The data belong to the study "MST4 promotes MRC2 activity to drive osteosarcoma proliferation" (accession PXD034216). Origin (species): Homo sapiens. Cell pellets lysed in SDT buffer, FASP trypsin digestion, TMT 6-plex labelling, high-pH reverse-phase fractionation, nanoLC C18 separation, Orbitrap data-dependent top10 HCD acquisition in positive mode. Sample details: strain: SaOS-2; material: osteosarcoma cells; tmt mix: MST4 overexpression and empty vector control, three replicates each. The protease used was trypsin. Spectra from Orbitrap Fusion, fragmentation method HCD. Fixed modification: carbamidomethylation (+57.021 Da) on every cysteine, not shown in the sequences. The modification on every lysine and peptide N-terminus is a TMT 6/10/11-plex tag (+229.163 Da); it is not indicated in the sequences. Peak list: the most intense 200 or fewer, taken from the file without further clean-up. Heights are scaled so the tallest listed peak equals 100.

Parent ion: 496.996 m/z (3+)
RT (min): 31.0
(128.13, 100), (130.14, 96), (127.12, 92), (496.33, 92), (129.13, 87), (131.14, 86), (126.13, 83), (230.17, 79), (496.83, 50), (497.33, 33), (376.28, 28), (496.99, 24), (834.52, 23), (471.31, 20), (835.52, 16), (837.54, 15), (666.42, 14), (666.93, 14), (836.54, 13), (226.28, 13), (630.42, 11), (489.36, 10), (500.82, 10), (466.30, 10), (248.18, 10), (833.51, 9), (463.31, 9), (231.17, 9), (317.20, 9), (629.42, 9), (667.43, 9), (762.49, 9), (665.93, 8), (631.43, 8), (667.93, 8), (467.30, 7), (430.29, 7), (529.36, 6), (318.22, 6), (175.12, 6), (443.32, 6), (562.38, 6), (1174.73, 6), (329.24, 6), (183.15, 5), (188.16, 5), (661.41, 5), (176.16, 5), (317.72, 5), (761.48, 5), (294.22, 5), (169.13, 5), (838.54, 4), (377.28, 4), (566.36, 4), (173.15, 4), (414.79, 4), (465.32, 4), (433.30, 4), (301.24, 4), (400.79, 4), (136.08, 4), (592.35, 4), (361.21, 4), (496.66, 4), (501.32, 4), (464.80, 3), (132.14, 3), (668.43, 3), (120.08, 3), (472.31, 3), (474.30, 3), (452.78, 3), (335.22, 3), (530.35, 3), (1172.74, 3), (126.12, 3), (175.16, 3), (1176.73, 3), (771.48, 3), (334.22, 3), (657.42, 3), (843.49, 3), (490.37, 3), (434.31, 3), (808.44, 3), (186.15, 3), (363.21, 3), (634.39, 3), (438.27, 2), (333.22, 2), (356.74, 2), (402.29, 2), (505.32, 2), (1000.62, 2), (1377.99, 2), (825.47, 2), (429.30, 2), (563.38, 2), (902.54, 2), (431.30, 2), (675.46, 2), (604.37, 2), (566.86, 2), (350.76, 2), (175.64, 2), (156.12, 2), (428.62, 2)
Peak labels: tag reporter at 126.12; tag reporter at 126.13; tag reporter at 127.12; tag reporter at 128.13; tag reporter at 129.13; tag reporter at 130.14; tag reporter at 131.14; tag reporter 13C at 132.14; cleaved tag at 230.17; cleaved tag 13C at 231.17; b(1)^2 at 294.22; b(2)^2 at 350.76; y(1) at 376.28; y(1) 13C at 377.28; b(3)^2 at 414.79; y(2) at 489.36; y(2) 13C at 490.37; b(5)^2 at 500.82; b(5)^2 13C at 501.32; y(4) at 661.41; y(6) at 902.54; b(5) at 1000.62
Candidate peptides:
* KLQGDLK, fairly high, 90%
Chemical formula: C59[13C]12H124N13[15N]3O17
Intensity explained: 52%
Backbone bonds with an ion: 5 of 6
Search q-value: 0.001
Protein match: Spindle assembly abnormal protein 6 homolog (SASS6, Q6UVJ0)
Protein's organism: Homo sapiens